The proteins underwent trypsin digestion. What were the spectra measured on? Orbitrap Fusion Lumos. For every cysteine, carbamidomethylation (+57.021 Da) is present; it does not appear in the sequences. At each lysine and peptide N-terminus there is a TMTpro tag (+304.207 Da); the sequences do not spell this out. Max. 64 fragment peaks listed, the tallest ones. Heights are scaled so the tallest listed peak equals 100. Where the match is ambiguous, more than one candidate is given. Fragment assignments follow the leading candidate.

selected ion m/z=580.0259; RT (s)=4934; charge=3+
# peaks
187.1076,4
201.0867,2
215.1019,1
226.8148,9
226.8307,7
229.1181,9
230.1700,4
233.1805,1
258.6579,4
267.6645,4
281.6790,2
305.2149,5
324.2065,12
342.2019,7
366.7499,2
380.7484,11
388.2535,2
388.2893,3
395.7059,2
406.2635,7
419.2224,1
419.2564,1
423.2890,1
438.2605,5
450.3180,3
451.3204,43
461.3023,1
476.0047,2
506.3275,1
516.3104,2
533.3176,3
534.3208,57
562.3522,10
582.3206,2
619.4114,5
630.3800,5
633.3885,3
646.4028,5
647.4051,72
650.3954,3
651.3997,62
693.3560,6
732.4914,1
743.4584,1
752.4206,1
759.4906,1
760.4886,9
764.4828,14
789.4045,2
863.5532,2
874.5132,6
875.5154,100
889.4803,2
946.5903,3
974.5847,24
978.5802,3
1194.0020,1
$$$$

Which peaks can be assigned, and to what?
b5 875.5154, b3 647.4051, y3 651.3997, b2 534.3208, y1 451.3204, b6 974.5847, y4 764.4828, y2-H2O 562.3522, b4 760.4886, internal ID 229.1181, internal LID 342.2019, b1 406.2635, intact tag 305.2149, a3 619.4114, b3-NH3 630.3800, internal DV-CO 187.1076, y3-H2O 633.3885, y6 978.5802, a6 946.5903, y2-H2O++ 281.6790, y5 863.5532, internal AE 201.0867, b2-H2O 516.3104, internal DV 215.1019, a4 732.4914, b4-NH3 743.4584, a2 506.3275

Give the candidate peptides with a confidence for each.
TQLIDVIAEK [almost certain]